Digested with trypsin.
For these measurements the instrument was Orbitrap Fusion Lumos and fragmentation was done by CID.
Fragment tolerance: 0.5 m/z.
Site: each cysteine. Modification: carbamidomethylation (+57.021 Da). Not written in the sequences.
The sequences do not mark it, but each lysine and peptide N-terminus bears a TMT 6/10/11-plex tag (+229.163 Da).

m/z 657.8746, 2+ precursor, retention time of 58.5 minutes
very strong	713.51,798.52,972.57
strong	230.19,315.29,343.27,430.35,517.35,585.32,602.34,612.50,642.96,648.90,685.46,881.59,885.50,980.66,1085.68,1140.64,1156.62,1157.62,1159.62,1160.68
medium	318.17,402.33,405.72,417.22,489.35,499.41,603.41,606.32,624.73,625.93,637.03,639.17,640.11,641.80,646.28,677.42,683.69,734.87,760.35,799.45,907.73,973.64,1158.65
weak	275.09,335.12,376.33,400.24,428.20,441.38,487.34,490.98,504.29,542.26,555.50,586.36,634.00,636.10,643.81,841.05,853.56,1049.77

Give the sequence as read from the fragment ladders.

Charge 2+ and m/z 657.8746 put the neutral mass of the precursor at 1313.735 Da.

y series, C-terminal residue first, counted from water plus a proton (19.018):
y2 335.12: +316.10 = perhaps C(+57.02) + R (order unknown)
y? 602.34: +267.22 = an unassigned stretch
y? 798.52: +196.18 = perhaps P + V (order unknown)
y? 885.50: +86.98 = S
y? 972.57: +87.07 = S
MH+ minus the last y ion: 342.17 = L/I with the terminal +229.16

b ladder, starting at 1.007 for a proton, read from the N-terminus:
b1 343.27: +342.26 = L/I with the terminal +229.16
b2 430.35: +87.08 = S
b3 517.35: +87.00 = S
b5 713.51: +196.16 = perhaps P + V (order unknown)
b7 881.59: +168.08 = perhaps A + P (order unknown)
b8 980.66: +99.07 = V
b9 1140.64: +159.98 = C(+57.02)
MH+ minus water minus the last b ion: 156.09 = R

What the steps support is LSS[gap 196.16][gap 168.08]VCR; they leave the rest open. Read L as L or I.

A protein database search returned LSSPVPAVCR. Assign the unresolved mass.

Gap 196.16 -> PV (196.121)
Gap 168.08 -> PA (168.090)
The peptide's calculated mass is 1313.733 Da.

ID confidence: 99%
Identified fragments:
972.57 y9
713.51 b5
798.52 y7
343.27 b1
517.35 b3
885.50 y8
602.34 y5
430.35 b2
980.66 b8
881.59 b7
585.32 y5-NH3
648.90 p-H2O^2
315.29 a1
685.46 a5
1140.64 b9
489.35 a3
318.17 y2-NH3
499.41 b3-H2O
799.45 y7 iso1
603.41 y5 iso1
417.22 y3-NH3
973.64 y9 iso1
402.33 a2
853.56 a7
335.12 y2
487.34 y4-H2O